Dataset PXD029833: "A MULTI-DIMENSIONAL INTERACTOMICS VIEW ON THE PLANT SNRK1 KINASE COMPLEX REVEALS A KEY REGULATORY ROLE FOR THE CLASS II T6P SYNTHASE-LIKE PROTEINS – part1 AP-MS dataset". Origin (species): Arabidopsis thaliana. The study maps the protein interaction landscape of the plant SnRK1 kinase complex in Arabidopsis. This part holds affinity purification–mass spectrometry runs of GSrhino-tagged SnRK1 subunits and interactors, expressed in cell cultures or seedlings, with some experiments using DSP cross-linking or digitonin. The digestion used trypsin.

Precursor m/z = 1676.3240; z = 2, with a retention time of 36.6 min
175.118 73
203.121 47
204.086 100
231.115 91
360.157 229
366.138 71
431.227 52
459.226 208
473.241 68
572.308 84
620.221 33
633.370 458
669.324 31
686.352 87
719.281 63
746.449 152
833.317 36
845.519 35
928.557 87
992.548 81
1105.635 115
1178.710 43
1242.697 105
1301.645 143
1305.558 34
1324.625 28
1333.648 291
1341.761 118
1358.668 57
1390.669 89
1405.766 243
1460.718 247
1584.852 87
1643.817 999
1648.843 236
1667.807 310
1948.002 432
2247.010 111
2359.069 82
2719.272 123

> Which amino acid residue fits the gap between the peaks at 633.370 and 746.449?
Here the gap is 113.079, a match for leucine or isoleucine (L/I) with its residue mass of 113.084.

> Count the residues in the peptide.
27 residues.

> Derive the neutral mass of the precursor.
M = (m/z − 1.00728) × 2 = 3350.633 Da.

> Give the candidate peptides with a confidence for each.
VMEVINPEDDYVWIQDYHLM[Oxidation]VLPTFLR
Probability: 0.99

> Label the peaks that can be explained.
175.118 y_1; 203.121 a_2; 231.115 b_2; 360.157 b_3; 431.227 a_4; 459.226 b_4; 473.241 internal MEVI; 572.308 b_5; 620.221 internal PEDDY; 633.370 y_5; 669.324 b_6-NH3; 686.352 b_6; 719.281 internal PEDDYV; 746.449 y_6; 845.519 y_7; 928.557 y_8-CH4SO; 992.548 y_8; 1105.635 y_9; 1242.697 y_10; 1301.645 y_21-CH4SO 2+; 1305.558 b_11; 1324.625 y_21-H2O 2+; 1333.648 y_21 2+; 1341.761 y_11-CH4SO; 1358.668 y_22-CH4SO 2+; 1390.669 y_22 2+; 1405.766 y_11; 1584.852 y_13-CH4SO; 1648.843 y_13; 1667.807 prec-NH3 2+; 1948.002 y_15; 2247.010 b_18; 2719.272 b_22

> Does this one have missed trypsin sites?
The peptide contains none.